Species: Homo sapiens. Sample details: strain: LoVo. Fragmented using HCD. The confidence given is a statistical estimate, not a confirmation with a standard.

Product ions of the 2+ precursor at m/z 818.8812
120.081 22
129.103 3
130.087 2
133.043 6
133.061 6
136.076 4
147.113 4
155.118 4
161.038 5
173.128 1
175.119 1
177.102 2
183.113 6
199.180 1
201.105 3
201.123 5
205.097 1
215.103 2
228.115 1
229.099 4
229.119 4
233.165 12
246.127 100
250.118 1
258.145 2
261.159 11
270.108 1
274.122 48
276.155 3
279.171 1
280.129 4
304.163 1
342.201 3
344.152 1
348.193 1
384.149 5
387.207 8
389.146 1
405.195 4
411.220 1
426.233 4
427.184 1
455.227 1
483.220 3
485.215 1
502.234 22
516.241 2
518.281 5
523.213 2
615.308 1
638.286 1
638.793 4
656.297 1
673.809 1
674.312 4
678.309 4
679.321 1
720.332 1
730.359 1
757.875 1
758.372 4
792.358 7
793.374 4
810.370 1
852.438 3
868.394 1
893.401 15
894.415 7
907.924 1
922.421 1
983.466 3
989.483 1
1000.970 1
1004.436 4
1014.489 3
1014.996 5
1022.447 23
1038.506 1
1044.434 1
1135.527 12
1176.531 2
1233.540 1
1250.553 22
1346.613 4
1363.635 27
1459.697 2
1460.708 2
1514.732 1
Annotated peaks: y(1) 147.113 | y(2) 276.155 | y(3) 405.195 | y(4) 518.281 | y(5) 678.309 | y(6) 792.358 | y(7) 893.401 | y(8) 1022.447 | y(9) 1135.527 | y(10) 1250.553 | y(11) 1363.635 | b(2) 274.122 | b(3) 387.207 | b(4) 502.234 | b(5) 615.308 | y(1)-H2O 129.103 | y(1)-NH3 130.087 | y(2)-H2O 258.145 | y(8)-H2O 1004.436 | y(10)-NH3 1233.540 | y(11)-NH3 1346.613 | y(11)-NH3^2 673.809 | y(12)-NH3 1459.697 | y(12)-NH3^2 730.359 | a(1) 133.043 | a(2) 246.127 | p-NH3^2 810.370 | internal-LD-CO 201.123 | internal-LD 229.119 | internal-ILD 342.201 | y(12)-NH3 isotope 1460.708
Leading candidate: C[Carbamidomethyl]ILDIETNC[Carbamidomethyl]LEEK
Estimated confidence: 0.99
Formula: C67H113N17O26S2; Precursor error: -0.3 ppm; Matched intensity: 66%; Backbone bonds with an ion: 11 of 12